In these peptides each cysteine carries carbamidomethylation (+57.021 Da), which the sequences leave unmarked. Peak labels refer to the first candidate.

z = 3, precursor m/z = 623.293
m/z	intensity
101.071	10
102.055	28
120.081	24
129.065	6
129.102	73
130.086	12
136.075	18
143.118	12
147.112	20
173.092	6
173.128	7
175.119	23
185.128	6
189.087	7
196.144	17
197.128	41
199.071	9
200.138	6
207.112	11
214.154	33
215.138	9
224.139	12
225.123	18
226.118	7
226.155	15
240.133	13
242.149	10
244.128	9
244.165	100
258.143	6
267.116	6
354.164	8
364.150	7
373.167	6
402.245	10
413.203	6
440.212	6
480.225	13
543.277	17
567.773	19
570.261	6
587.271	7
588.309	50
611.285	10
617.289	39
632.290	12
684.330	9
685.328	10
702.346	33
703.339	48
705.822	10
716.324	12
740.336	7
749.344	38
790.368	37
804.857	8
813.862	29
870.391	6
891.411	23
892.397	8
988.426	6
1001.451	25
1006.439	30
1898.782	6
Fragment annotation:
175.119	y_1
402.245	y_3
588.309	y_5
703.339	y_6
790.368	y_7
891.411	y_8
1006.439	y_9
567.773	y_10^2
632.290	y_11^2
705.822	y_12^2
749.344	y_13^2
813.862	y_14^2
242.149	b_2
685.328	y_6-H2O
988.426	y_9-H2O
740.336	y_13-H2O^2
804.857	y_14-H2O^2
224.139	b_2-H2O
225.123	b_2-NH3
354.164	b_3-NH3
440.212	b_4-H2O
716.324	b_6-H2O
480.225	b_8-H2O^2
101.071	a_1
214.154	a_2
617.289	parent-H2O^3
189.087	TS internal
240.133	EK-H2O internal
244.128	KD internal
258.143	EK internal
364.150	ESF internal
102.055	imm. E
120.081	imm. F
Peptide call: QLESFEKDTSN(+0.98)GENIR (prob. 98%)
Modified residues: deamidation on N11; Molecular formula: C77H122N22O32; Share of listed intensity explained: 54%; Bonds covered: 12 of 15

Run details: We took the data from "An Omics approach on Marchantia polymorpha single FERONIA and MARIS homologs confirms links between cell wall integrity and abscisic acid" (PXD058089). Sampled organism(s): Marchantia polymorpha. Experimental condition: run type: fraction series; material: thallus with rhizoids; pooled conditions: Tak-1, Tak-2, Mpfer-1, Mpmri-1; extract: strong cation exchange fractionation; fraction: SCX fraction 6. The proteins underwent trypsin digestion. Instrument = Q Exactive Plus; fragmentation = HCD.